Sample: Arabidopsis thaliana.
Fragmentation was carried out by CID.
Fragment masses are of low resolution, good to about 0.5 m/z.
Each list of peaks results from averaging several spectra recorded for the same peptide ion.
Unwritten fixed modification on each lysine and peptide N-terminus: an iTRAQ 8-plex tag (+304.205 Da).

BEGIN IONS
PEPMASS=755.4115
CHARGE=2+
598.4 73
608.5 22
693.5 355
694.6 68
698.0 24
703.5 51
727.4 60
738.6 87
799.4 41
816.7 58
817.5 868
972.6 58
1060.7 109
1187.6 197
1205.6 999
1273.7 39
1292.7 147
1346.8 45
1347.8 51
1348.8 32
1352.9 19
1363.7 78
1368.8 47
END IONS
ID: SFYDQNK [possible]
Explained peaks: 693.5 [y3], 817.5 [b4], 799.4 [b4-H2O], 694.6 [y3 M+1]